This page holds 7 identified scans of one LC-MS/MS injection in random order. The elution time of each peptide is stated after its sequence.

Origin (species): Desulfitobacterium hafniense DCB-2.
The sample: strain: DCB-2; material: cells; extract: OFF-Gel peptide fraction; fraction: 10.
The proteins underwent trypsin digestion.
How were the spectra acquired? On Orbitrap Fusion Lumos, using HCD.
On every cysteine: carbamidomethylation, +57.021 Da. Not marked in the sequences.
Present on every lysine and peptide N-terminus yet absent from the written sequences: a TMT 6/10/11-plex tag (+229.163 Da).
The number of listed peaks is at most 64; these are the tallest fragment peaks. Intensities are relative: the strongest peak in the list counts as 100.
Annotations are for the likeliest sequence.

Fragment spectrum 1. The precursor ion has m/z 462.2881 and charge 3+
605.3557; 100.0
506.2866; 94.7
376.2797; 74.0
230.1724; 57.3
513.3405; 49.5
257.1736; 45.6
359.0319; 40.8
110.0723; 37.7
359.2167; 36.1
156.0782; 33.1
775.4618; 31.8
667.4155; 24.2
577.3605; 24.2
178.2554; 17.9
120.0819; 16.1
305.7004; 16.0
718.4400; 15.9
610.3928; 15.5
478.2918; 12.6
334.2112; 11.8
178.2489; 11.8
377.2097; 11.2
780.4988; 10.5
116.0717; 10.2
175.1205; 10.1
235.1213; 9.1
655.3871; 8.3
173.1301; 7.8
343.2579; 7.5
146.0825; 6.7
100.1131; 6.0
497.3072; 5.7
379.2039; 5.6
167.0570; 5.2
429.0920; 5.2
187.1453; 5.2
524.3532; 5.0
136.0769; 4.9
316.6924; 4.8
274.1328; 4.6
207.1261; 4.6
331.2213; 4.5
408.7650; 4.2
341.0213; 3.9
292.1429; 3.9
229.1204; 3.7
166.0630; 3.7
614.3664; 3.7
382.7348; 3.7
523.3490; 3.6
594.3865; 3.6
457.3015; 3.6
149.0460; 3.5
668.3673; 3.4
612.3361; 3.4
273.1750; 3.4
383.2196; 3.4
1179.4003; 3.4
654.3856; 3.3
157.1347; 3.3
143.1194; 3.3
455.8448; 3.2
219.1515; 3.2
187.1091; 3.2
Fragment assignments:
H immonium: 110.0723
F immonium: 120.0819
internal PH-CO: 207.1261
whole tag: 230.1724
internal PH: 235.1213
y2²⁺: 257.1736
internal GPH: 292.1429
y3²⁺: 305.7004
a1: 331.2213
y4²⁺: 334.2112
b1: 359.2167
y1: 376.2797
a2: 478.2918
b2: 506.2866
y2: 513.3405
a3: 577.3605
b3: 605.3557
y3: 610.3928
y4: 667.4155
b4: 718.4400
b5: 775.4618
y5: 780.4988
First choice: EFVIGPHK (prob. 0.99)
Eluted at 77.1 min

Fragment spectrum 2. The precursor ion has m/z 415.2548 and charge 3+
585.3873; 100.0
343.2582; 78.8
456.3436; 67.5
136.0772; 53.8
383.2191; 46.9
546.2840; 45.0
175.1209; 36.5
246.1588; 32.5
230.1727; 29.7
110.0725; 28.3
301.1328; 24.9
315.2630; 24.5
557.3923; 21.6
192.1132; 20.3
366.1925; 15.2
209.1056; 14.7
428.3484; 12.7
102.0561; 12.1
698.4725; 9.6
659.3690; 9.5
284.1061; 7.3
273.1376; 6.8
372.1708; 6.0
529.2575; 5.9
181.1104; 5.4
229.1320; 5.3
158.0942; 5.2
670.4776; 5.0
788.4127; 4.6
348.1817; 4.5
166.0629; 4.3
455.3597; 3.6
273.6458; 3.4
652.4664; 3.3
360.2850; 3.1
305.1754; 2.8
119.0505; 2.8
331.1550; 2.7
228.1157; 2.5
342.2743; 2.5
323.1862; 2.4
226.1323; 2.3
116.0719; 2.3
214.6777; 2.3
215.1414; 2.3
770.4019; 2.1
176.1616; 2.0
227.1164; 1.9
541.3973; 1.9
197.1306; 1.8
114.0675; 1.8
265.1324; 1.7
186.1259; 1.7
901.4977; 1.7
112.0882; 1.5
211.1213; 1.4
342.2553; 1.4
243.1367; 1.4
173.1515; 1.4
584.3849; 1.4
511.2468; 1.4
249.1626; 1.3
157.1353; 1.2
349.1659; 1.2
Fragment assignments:
E immonium: 102.0561
H immonium: 110.0725
R-NH3 immonium: 112.0882
Y immonium: 136.0772
y1-NH3: 158.0942
y1: 175.1209
internal HA-CO: 181.1104
y3²⁺: 192.1132
internal HA: 209.1056
internal IE-CO: 215.1414
y2-NH3: 229.1320
whole tag: 230.1727
internal IE: 243.1367
y2: 246.1588
y4-NH3²⁺: 265.1324
internal YH-CO: 273.1376
y4²⁺: 273.6458
internal YH: 301.1328
a1: 315.2630
b1: 343.2582
y3-NH3: 366.1925
internal YHA: 372.1708
y3: 383.2191
a2: 428.3484
b2: 456.3436
y4-NH3: 529.2575
y4: 546.2840
a3: 557.3923
b3: 585.3873
y5: 659.3690
a4: 670.4776
b4: 698.4725
y6-H2O: 770.4019
y6: 788.4127
y7: 901.4977
First choice: LIEIYHAR (prob. 0.99)
Eluted at 77.8 min

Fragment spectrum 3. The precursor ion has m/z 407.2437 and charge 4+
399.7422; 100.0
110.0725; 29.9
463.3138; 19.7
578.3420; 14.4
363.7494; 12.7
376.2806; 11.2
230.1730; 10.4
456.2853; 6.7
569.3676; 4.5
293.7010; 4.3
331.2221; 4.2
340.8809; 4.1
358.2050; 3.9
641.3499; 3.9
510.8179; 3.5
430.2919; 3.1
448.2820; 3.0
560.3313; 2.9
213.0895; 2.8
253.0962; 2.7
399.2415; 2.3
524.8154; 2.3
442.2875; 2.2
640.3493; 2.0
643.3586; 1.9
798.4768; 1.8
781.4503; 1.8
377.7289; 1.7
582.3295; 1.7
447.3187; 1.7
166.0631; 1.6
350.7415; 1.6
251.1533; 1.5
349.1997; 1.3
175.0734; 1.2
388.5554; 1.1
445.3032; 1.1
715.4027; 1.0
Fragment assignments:
H immonium: 110.0725
internal PD: 213.0895
whole tag: 230.1730
internal IH: 251.1533
internal HD: 253.0962
b3²⁺: 293.7010
b1: 331.2221
y4-H2O²⁺: 349.1997
y4²⁺: 358.2050
y1: 376.2806
b8³⁺: 388.5554
b5²⁺: 399.7422
b2: 430.2919
y2-H2O: 445.3032
b6²⁺: 456.2853
y2: 463.3138
b7²⁺: 524.8154
y3-H2O: 560.3313
b3-NH3: 569.3676
y3: 578.3420
b8²⁺: 582.3295
y4: 715.4027
b5-NH3: 781.4503
b5: 798.4768
First choice: TVRPDIHDSK (prob. 0.99)
Eluted at 54.6 min

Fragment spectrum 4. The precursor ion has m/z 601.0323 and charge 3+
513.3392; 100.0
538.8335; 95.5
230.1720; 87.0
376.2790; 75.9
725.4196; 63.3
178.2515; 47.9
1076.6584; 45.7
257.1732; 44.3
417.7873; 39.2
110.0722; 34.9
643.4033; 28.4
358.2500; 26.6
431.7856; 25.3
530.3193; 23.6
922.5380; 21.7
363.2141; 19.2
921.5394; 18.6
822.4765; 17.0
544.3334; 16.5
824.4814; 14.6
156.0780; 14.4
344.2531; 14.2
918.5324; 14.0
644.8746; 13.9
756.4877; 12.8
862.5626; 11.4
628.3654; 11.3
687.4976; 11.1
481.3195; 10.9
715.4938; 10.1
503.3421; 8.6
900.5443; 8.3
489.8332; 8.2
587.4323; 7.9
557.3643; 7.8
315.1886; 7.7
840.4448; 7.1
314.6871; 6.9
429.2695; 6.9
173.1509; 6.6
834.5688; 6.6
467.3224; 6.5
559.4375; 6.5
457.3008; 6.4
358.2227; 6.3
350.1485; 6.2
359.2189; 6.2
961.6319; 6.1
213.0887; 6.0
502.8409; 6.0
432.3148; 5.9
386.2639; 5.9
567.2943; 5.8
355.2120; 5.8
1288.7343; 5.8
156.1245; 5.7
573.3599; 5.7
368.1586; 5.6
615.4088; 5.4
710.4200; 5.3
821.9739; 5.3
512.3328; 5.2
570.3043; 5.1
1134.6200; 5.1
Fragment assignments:
H immonium: 110.0722
internal DP: 213.0887
whole tag: 230.1720
y2²⁺: 257.1732
y3²⁺: 314.6871
internal PDH: 350.1485
b3²⁺: 358.2500
y4²⁺: 363.2141
y1: 376.2790
b4²⁺: 431.7856
b5²⁺: 481.3195
y2: 513.3392
b6-NH3²⁺: 530.3193
b6²⁺: 538.8335
a1: 559.4375
b1: 587.4323
y3: 628.3654
b8²⁺: 644.8746
a3: 687.4976
b3: 715.4938
y4: 725.4196
a4: 834.5688
y5: 840.4448
b4: 862.5626
b5: 961.6319
b6: 1076.6584
b8: 1288.7343
First choice: KGAFVDPDHK (prob. 0.99)
Eluted at 64.7 min

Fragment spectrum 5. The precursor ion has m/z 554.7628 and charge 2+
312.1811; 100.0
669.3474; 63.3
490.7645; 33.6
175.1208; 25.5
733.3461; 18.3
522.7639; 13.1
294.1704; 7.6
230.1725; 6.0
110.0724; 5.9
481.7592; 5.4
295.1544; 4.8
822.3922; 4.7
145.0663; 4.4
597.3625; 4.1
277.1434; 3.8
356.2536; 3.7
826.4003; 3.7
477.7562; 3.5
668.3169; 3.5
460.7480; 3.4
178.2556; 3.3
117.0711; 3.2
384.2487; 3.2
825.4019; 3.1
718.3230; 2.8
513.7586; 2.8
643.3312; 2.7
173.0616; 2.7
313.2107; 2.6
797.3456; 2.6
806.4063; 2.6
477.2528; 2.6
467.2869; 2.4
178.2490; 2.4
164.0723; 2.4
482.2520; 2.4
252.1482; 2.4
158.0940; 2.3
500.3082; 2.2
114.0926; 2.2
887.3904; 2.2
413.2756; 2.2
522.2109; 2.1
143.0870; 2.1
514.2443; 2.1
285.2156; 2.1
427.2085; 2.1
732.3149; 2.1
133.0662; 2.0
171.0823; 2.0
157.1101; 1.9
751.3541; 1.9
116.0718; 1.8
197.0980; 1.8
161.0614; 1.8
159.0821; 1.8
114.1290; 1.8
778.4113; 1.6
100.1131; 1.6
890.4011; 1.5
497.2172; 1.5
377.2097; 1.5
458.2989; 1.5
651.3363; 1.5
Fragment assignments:
H immonium: 110.0724
y1-H2O: 157.1101
y1-NH3: 158.0940
y1: 175.1208
whole tag: 230.1725
y2-H2O: 294.1704
y2-NH3: 295.1544
y2: 312.1811
b1: 377.2097
b2-CH4SO: 384.2487
y3: 427.2085
y4-NH3: 497.2172
y4: 514.2443
parent-CH4SO²⁺: 522.7639
y6-CH4SO: 668.3169
y6: 732.3149
b5-CH4SO: 733.3461
b5: 797.3456
First choice: M[+15.9949]AM[+15.9949]SDHR (prob. 0.99)
Eluted at 27.8 min

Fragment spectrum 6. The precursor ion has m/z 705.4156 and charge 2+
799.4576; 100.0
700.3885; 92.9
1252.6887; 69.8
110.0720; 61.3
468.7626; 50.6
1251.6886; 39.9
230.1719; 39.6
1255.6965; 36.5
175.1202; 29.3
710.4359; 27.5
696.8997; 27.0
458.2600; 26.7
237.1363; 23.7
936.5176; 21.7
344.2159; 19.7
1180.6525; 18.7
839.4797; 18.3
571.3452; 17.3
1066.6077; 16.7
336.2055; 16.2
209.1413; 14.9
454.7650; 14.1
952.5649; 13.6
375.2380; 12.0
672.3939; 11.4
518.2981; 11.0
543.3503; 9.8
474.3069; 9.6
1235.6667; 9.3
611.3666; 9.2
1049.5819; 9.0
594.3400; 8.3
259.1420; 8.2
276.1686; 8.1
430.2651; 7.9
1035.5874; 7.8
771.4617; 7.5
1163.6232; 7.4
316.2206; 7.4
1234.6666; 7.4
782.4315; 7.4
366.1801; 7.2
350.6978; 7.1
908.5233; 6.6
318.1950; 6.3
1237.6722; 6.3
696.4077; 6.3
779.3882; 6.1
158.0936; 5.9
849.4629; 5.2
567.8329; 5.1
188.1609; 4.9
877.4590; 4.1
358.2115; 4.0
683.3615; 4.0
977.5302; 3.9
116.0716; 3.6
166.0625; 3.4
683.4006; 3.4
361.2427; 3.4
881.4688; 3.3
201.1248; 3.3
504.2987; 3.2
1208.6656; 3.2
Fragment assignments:
H immonium: 110.0720
y1-NH3: 158.0936
y1: 175.1202
internal VT: 201.1248
internal VH-CO: 209.1413
whole tag: 230.1719
internal VH: 237.1363
y2-NH3: 259.1420
y2: 276.1686
a1: 316.2206
internal VHV: 336.2055
b1: 344.2159
y3-NH3: 358.2115
internal EVH: 366.1801
y3: 375.2380
a2: 430.2651
b2: 458.2600
b6²⁺: 468.7626
y4: 474.3069
b7²⁺: 518.2981
a3: 543.3503
b8²⁺: 567.8329
b3: 571.3452
y5-NH3: 594.3400
y5: 611.3666
a4: 672.3939
b4-NH3: 683.3615
parent-H2O²⁺: 696.4077
parent-NH3²⁺: 696.8997
b4: 700.3885
y6: 710.4359
a5: 771.4617
b5-NH3: 782.4315
b5: 799.4576
y7: 839.4797
a6: 908.5233
b6: 936.5176
y8: 952.5649
b7: 1035.5874
y9-NH3: 1049.5819
y9: 1066.6077
First choice: NNLEVHVVTR (prob. 0.99)
Eluted at 62.9 min

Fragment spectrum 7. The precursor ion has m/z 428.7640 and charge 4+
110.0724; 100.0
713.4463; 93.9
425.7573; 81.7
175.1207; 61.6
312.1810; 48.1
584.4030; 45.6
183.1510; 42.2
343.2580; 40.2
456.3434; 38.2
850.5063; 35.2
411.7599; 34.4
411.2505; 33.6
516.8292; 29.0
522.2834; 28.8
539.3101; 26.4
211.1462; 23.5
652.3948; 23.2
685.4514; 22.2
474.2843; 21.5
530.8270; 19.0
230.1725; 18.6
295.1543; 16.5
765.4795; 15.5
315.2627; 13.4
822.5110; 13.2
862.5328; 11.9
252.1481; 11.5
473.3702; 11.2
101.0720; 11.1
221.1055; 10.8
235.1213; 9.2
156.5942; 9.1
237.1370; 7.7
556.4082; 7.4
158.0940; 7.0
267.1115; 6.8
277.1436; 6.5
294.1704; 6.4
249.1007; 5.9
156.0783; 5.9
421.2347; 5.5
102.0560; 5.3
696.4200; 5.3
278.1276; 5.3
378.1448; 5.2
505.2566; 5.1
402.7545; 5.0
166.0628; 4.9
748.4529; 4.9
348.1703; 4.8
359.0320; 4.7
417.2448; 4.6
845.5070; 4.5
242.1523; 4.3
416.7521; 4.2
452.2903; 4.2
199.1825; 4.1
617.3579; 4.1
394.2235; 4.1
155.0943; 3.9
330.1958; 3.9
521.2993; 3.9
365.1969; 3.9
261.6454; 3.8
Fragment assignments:
Q immonium: 101.0720
E immonium: 102.0560
H immonium: 110.0724
y2²⁺: 156.5942
y1-NH3: 158.0940
y1: 175.1207
internal PL-CO: 183.1510
internal PL: 211.1462
whole tag: 230.1725
internal HP: 235.1213
internal VH: 237.1370
internal LQ: 242.1523
internal EH-H2O: 249.1007
y4-NH3²⁺: 261.6454
internal EH: 267.1115
y2-H2O: 294.1704
y2-NH3: 295.1543
y2: 312.1810
a1: 315.2627
b1: 343.2580
internal QVH: 365.1969
y3-NH3: 394.2235
y3: 411.2505
b5-H2O²⁺: 416.7521
b5-NH3²⁺: 417.2448
b5²⁺: 425.7573
internal PLIQ: 452.2903
b2: 456.3434
b6²⁺: 474.2843
y4-H2O: 521.2993
y4-NH3: 522.2834
b7²⁺: 530.8270
y4: 539.3101
a3: 556.4082
b3: 584.4030
y5: 652.3948
a4: 685.4514
b4-NH3: 696.4200
b4: 713.4463
y6-NH3: 748.4529
y6: 765.4795
a5: 822.5110
y7-NH3: 845.5070
b5: 850.5063
y7: 862.5328
First choice: LLQEHPLIQVHR (prob. 0.99)
Eluted at 76.6 min